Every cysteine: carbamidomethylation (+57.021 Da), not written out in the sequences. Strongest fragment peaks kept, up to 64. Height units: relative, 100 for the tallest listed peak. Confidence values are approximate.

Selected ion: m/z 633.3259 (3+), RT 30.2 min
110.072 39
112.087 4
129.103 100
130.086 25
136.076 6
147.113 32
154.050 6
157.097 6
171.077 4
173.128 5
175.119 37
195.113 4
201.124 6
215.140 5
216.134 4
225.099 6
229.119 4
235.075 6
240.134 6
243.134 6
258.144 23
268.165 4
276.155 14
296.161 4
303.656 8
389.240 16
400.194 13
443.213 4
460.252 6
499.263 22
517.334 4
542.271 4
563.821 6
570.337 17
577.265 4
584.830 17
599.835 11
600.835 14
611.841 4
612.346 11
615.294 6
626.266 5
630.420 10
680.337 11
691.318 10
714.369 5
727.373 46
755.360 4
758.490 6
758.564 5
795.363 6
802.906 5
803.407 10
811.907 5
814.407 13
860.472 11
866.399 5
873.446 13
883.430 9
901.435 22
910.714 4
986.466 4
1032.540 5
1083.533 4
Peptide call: RGGEVLDSSHDDIKLEK
Match confidence: 99%
Mods: none; Calculated mass: 1896.9541 Da; Error: +0.9 ppm; Share of listed intensity explained: 66%; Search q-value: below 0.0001; Neutral mass: 1896.956 Da; Residues the ladder does not order: R1-E4
Annotation:
y1 +K: 147.113
y2 +E: 276.155
y3 +L: 389.240
y4 +K: 517.334
y5 +I: 630.420
y7 +DD: 860.472
b4: 400.194
b5 +V: 499.263
b6 +L: 612.346
b7 +D: 727.373
b8 +S: 814.407
b9 +S: 901.435
b11 2+ +HD: 577.265
b13 2+ +DI: 691.318
b14 2+ +K: 755.360
b15 2+ +L: 811.907
y1-H2O: 129.103
y1-NH3: 130.086
y2-H2O: 258.144
b9-H2O: 883.430
b12-NH3 2+: 626.266
b15-H2O 2+: 802.906
a9: 873.446
int EV-CO: 201.124
int LE-CO: 215.140
int SH: 225.099
int EV: 229.119
int LE: 243.134
imm(H): 110.072
imm(R-NH3): 112.087

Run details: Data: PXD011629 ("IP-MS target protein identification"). The sample: material: SDS-PAGE gel band of immunoprecipitate; treatment: immunoprecipitation with monoclonal antibody; extract: antibody pull-down, in-gel digest. Protease: trypsin. Fragmentation was carried out by HCD.